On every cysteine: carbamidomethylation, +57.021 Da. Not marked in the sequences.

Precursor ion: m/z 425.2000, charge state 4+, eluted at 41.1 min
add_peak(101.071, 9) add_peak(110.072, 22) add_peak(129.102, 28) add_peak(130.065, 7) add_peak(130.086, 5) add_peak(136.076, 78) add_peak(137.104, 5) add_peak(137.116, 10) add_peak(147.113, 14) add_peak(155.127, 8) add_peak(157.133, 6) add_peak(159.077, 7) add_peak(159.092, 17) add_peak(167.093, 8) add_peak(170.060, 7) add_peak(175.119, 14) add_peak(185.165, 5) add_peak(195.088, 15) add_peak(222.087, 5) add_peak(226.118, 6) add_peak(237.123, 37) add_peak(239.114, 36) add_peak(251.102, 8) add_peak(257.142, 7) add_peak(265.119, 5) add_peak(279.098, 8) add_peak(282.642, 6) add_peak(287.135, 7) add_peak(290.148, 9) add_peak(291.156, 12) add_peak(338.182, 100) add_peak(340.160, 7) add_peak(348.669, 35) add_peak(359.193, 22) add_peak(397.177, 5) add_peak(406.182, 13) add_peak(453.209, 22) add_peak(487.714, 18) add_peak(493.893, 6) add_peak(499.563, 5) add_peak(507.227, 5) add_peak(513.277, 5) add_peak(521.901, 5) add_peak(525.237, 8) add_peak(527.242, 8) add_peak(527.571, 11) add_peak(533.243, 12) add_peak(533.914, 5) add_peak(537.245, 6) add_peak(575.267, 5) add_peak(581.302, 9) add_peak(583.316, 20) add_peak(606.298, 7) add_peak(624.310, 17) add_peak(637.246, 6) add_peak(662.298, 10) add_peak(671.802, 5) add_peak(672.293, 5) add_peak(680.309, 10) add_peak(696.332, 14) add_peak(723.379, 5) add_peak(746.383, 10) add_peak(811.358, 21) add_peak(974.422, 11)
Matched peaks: 101.071 imm Q, 110.072 imm H, 136.076 imm Y, 159.077 int. TG, 175.119 y_1, 239.114 int. TH, 251.102 int. YD-CO, 279.098 int. YD, 282.642 y_4-NH3^2, 287.135 int. TGQ, 291.156 y_4^2, 338.182 b_3, 340.160 y_5-NH3^2, 348.669 y_5^2, 397.177 y_6-H2O^2, 406.182 y_6^2, 453.209 y_3, 487.714 y_7^2, 499.563 y_12^3, 533.243 y_13^3, 537.245 y_8^2, 581.302 y_4, 606.298 b_6-H2O, 624.310 b_6, 671.802 b_12-NH3^2, 680.309 b_12^2, 696.332 y_5, 723.379 b_7, 811.358 y_6, 974.422 y_7
Leading candidate: VTHTGQVYDDKDYR picked at isotope +1 - 90%
Formula: C73H109N21O26; Calculated mass: 1695.7853 Da; Matched intensity: 62%; Bond coverage: 11 of 13; Species: Homo sapiens; Order not fixed by the main ion series: T4-Q6

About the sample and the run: Biological source: Homo sapiens. Recorded for this sample: material: prostate tissue, formalin-fixed paraffin-embedded; method: Super-SILAC spike-in standard, SAX fractionation, Q Exactive; extract: whole cell protein extract, FASP digest. Protein digestion was performed with trypsin. Acquired with HCD fragmentation.